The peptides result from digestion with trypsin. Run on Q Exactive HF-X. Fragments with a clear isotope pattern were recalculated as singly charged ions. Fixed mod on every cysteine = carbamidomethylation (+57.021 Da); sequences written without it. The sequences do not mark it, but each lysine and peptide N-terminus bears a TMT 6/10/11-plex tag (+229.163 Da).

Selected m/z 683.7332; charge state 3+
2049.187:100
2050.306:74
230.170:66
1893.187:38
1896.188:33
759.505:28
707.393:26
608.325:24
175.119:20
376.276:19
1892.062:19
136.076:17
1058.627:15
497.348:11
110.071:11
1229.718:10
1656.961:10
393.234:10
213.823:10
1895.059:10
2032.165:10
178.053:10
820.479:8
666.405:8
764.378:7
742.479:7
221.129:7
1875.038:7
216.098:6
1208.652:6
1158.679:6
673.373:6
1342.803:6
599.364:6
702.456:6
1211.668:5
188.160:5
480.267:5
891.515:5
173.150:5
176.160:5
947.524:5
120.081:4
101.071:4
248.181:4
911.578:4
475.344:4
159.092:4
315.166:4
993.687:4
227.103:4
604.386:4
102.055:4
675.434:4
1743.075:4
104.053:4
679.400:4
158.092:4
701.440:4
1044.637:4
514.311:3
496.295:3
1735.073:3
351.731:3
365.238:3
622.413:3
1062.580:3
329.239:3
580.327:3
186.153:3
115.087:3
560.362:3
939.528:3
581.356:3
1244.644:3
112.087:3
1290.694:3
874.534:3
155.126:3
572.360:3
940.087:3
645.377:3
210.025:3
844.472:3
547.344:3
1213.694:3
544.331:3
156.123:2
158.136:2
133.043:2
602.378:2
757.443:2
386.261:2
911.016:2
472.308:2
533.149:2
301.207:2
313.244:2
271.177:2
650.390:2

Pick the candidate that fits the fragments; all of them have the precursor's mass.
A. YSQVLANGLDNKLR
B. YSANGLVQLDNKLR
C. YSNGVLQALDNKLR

The answer is A.

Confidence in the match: 0.99
Fragment matches: 101.071 (immonium Q), 112.087 (immonium R-NH3), 136.076 (immonium Y), 158.092 (y1-NH3), 175.119 (y1), 230.170 (cleaved tag), 271.177 (y2-NH3), 315.166 (SQV internal), 365.238 (a1), 393.234 (b1), 480.267 (b2), 514.311 (y7-NH3^2), 580.327 (a3), 608.325 (b3), 679.400 (a4), 707.393 (b4), 742.479 (y4-NH3), 759.505 (y4), 820.479 (b5), 874.534 (y5), 891.515 (b6), 1044.637 (y7), 1062.580 (b8), 1158.679 (y8), 1229.718 (y9), 1290.694 (b10), 1342.803 (y10), 1656.961 (y13), 2049.187 (parent)